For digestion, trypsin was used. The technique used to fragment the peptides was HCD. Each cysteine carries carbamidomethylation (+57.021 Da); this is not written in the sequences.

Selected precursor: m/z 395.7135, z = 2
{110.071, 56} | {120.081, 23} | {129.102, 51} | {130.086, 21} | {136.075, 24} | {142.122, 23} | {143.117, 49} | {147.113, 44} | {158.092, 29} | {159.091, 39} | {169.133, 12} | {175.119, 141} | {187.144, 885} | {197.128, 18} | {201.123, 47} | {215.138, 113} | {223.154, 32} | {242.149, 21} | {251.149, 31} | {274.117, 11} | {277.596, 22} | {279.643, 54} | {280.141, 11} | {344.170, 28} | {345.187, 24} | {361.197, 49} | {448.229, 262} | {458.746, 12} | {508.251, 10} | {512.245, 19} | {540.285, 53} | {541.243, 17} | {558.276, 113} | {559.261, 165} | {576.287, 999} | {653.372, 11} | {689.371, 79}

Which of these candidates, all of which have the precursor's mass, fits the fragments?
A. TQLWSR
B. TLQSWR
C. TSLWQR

Option B, TLQSWR.

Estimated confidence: confident
Explained peaks: y1-NH3 at 158.092, imm. W at 159.091, y1 at 175.119, a2 at 187.144, b2-H2O at 197.128, b2 at 215.138, internal-LQ at 242.149, internal-SW at 274.117, y4-H2O 2+ at 279.643, y2-NH3 at 344.170, y5 2+ at 345.187, y2 at 361.197, y3 at 448.229, y4-H2O at 558.276, y4-NH3 at 559.261, y4 at 576.287, y5 at 689.371